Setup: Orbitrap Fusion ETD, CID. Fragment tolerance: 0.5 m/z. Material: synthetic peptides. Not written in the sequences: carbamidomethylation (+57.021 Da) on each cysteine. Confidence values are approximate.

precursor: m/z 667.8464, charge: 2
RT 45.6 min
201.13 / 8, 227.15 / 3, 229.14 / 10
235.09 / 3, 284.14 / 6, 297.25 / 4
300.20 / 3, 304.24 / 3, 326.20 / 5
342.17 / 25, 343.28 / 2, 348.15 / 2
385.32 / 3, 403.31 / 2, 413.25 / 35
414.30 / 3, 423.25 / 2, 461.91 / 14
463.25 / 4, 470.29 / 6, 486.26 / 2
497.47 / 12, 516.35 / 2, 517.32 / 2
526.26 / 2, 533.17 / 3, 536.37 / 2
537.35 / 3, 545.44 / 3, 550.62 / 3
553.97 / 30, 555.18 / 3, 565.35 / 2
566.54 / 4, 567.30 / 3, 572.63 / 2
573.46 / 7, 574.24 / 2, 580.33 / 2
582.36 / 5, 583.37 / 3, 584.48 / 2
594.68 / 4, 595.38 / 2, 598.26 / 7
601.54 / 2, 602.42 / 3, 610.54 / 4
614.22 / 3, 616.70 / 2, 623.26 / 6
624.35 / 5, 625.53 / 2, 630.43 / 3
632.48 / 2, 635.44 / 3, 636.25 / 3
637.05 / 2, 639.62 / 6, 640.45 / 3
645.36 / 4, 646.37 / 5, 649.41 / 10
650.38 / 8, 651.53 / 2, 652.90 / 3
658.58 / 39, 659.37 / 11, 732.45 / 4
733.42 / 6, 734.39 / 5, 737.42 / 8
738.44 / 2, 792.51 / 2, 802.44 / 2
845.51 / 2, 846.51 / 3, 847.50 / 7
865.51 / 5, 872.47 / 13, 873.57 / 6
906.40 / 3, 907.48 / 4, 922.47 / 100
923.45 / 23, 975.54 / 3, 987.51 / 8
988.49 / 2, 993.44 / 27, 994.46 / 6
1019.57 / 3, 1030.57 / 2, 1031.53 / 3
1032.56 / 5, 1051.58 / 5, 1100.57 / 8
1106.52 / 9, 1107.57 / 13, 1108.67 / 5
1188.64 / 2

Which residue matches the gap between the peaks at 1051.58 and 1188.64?
The separation is 137.06, consistent with histidine (H) at residue mass 137.06.

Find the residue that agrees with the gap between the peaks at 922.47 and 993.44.
Peak-to-peak difference 70.97; matches alanine (A), residue mass 71.04.

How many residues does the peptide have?
It contains 12 residues.

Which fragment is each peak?
m/z 201.13: a2+
m/z 229.14: b2+
m/z 284.14: y3+
m/z 342.17: b3+
m/z 385.32: a4+
m/z 413.25: b4+
m/z 414.30: b4+ 13C
m/z 461.91: y8++
m/z 470.29: y4+
m/z 497.47: y9++
m/z 553.97: y10++
m/z 598.26: y5+
m/z 624.35: b6+
m/z 625.53: b6+ 13C
m/z 658.58: parent-H2O++
m/z 737.42: b7+
m/z 738.44: b7+ 13C
m/z 847.50: b8-H2O+
m/z 865.51: b8+
m/z 922.47: y8+
m/z 923.45: y8+ 13C
m/z 993.44: y9+
m/z 994.46: y9+ 13C
m/z 1051.58: b9+
m/z 1106.52: y10+
m/z 1188.64: b10+

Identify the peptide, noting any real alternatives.
DILAPNLQWHAG, 0.90